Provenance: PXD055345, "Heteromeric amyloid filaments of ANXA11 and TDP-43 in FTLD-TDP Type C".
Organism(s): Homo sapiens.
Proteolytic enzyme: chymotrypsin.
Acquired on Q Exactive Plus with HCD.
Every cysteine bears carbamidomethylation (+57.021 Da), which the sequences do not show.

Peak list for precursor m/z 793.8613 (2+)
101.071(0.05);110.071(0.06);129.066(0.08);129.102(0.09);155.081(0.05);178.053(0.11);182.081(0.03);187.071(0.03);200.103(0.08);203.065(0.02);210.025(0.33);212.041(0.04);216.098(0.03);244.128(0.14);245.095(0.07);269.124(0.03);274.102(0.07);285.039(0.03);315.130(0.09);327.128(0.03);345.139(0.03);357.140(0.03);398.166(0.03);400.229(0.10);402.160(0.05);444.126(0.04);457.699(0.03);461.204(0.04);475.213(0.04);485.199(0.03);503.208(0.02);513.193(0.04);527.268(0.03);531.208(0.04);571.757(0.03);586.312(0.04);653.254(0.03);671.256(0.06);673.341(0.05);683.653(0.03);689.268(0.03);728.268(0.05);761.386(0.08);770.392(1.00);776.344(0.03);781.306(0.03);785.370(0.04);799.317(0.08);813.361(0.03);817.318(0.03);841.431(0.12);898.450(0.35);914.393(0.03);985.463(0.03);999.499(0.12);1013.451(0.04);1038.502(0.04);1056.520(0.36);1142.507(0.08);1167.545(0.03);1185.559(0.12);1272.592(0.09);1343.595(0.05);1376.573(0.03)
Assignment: GAADSEGTGAPSWRPQ, almost certain, 99%
Elemental formula: C66H99N21O25
Monoisotopic mass: 1585.7121 Da
Error: -2.6 ppm
Intensity explained: 68%
Protein match: Ras-interacting protein 1 (RASIP1, Q5U651)
Location: 269-284
Organism: Homo sapiens
Specificity: one end was not made by the enzyme
Residues the ladder does not order: G1-A2, P15-Q16
Ions assigned:
101.071,a2
129.066,b2
187.071,AD internal
200.103,b3
203.065,DS internal
216.098,GTG internal
244.128,y2
274.102,ADS internal
315.130,b4
345.139,AADS internal
400.229,y3
402.160,b5
503.208,a6
513.193,b6-H2O
527.268,PSWR internal
531.208,b6
586.312,y4
671.256,b8-H2O
673.341,y5
689.268,b8
770.392,y6
799.317,b10-H2O
841.431,y7
898.450,y8
914.393,b11
999.499,y9
1038.502,y10-H2O
1056.520,y10
1167.545,y11-H2O
1185.559,y11
1272.592,y12
1343.595,b14